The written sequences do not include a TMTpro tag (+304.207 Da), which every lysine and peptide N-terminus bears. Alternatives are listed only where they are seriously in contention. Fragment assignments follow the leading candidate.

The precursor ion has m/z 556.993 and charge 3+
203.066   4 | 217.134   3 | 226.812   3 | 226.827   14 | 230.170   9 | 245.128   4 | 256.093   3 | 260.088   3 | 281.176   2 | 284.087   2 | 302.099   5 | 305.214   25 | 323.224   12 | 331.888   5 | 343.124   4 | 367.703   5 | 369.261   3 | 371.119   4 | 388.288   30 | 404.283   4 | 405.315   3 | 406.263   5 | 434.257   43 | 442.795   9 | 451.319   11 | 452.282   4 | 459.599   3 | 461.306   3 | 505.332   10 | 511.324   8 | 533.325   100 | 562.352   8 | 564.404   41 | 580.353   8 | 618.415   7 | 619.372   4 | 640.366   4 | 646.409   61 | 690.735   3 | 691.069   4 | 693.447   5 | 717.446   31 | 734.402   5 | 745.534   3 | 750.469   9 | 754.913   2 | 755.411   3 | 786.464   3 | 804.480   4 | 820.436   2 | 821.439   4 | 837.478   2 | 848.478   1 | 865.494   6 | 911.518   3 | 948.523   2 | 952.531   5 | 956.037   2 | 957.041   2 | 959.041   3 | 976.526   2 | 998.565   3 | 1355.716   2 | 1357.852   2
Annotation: y2 (564.404), y3 (693.447), y4 (750.469), y5 (865.494), y6 (952.531), b1 (434.257), b2 (533.325), b3 (646.409), b4 (717.446), b5 (804.480), b7 (976.526), b5-H2O (786.464), a1 (406.263), a2 (505.332), a3 (618.415), int(SN(deam)) (203.066), int(SN(deam)G) (260.088), int(N(deam)GE-H2O) (284.087), int(N(deam)GE) (302.099), int(EK) (562.352), int(GEK) (619.372), int(N(deam)GEK) (734.402), intact tag (305.214)
Suggested sequence: EVIASN(deam)GEKL
Estimated confidence: 99%
Could also be: n/a
Elemental formula: C61[13C]14H127N13[15N]4O24 | Monoisotopic mass: 1667.9591 Da | Bond coverage: 8 of 9 | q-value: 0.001 | Measured neutral mass: 1667.957 Da

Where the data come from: Peptides were produced with trypsin as the protease. Instrument | Orbitrap Fusion Lumos.